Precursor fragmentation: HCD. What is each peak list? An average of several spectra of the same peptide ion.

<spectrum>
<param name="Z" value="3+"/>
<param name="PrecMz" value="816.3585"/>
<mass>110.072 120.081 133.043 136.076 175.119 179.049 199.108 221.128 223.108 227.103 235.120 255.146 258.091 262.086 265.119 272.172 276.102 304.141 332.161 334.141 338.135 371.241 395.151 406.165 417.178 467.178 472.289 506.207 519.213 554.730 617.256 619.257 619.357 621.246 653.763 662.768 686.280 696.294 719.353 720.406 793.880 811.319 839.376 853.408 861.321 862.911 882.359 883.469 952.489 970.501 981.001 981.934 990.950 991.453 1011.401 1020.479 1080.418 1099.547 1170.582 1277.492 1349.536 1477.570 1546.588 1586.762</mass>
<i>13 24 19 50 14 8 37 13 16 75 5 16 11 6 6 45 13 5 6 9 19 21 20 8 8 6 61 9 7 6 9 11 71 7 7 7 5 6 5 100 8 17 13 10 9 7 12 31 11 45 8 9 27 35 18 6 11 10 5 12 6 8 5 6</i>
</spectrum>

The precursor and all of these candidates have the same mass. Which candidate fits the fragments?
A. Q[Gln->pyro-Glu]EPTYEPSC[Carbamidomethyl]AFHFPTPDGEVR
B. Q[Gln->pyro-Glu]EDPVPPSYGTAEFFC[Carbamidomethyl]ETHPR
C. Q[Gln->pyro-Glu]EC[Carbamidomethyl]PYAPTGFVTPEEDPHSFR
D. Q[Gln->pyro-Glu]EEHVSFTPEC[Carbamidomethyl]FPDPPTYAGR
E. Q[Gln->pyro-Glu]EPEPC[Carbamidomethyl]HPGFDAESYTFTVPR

E - Q[Gln->pyro-Glu]EPEPC[Carbamidomethyl]HPGFDAESYTFTVPR.

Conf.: secure, 99%
Peak assignments: {"y1+": 175.12, "y2+": 272.17, "y3+": 371.24, "y4+": 472.29, "y5+": 619.36, "y6+": 720.41, "y7+": 883.47, "y8+": 970.50, "y9+": 1099.55, "y10+": 1170.58, "y14+": 1586.76, "y14++": 793.88, "y17++": 990.95, "b3+": 338.14, "b4+": 467.18, "b7+": 861.32, "b11+": 1277.49, "b13+": 1477.57, "y2-NH3+": 255.15, "y8-H2O+": 952.49, "y15-H2O++": 853.41, "b14-H2O+": 1546.59, "internal EP-CO": 199.11, "internal EP": 227.10, "internal HP": 235.12, "internal PC[Carbamidomethyl]": 258.09, "internal YT": 265.12, "internal FDA": 334.14, "internal PC[Carbamidomethyl]H": 395.15, "internal PGFD": 417.18, "internal PGFDAE": 617.26, "internal PEPC[Carbamidomethyl]H": 621.25, "internal PC[Carbamidomethyl]HPGF": 696.29, "imm. H": 110.07, "imm. F": 120.08, "imm. C(cam)": 133.04, "imm. Y": 136.08, "y17++ 13C": 991.45}